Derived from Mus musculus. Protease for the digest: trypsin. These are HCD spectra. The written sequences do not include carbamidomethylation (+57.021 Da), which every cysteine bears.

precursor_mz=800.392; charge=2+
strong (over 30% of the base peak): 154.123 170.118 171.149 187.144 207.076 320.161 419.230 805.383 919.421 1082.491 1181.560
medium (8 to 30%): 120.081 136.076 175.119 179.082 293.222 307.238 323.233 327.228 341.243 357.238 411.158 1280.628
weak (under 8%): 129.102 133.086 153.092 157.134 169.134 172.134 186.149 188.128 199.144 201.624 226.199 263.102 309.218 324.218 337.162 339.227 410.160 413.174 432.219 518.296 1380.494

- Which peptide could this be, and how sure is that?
  (+43.01)-YLVVYNPFEQER [fairly confident, 90%]

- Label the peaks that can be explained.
  120.081: imm. F; 136.076: imm. Y; 171.149: VV-CO internal; 175.119: y1+; 179.082: a1+; 199.144: VV internal; 207.076: b1+; 320.161: b2+; 419.230: b3+; 432.219: y3+; 518.296: b4+; 805.383: y6+; 919.421: y7+; 1082.491: y8+; 1181.560: y9+; 1280.628: y10+

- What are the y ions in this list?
  y1, y3, y6, y7, y8, y9 and y10.

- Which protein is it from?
  Alpha-mannosidase 2 (Man2a1, P27046), residues 649 to 660.